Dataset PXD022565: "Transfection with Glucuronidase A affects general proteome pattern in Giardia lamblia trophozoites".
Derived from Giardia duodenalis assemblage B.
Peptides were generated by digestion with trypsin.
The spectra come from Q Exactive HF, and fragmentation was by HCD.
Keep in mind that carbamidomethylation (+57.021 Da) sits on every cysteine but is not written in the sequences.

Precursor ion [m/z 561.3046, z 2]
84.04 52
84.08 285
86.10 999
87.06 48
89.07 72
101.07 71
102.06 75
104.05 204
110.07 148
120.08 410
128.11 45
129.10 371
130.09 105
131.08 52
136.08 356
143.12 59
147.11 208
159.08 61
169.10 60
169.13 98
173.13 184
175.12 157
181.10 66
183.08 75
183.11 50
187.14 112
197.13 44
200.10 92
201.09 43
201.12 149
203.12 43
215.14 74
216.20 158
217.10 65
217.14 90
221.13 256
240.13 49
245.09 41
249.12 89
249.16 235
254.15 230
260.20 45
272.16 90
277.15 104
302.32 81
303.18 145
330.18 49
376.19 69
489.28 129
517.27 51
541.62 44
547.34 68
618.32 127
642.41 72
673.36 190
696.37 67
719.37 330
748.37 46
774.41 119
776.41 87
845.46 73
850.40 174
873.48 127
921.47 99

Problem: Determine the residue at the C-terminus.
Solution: R, that is, arginine.

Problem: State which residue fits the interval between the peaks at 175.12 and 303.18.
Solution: They sit 128.06 apart, and that matches glutamine (Q) (residue mass 128.06).

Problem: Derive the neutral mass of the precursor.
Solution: Neutral mass: 1120.595 Da; formula: (m/z − 1.00728) × 2.

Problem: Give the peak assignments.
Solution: 175.12 y1, 303.18 y2, 517.27 y4, 673.36 y6, 774.41 y7, 921.47 y8, 201.12 b2, 183.11 b2-H2O, 330.18 b3-H2O, 173.13 a2, 84.04 imm Q-NH3, 101.07 imm Q, 120.08 imm F

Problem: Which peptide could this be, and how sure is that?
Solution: VTFTGVVDQR (prob. 0.90)

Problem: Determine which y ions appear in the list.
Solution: y1, y2, y4, y6, y7 and y8.

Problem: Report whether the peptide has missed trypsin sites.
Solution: Count: 0.

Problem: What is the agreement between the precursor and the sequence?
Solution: With a calculated m/z of 561.3011, the error comes to +6.2 ppm.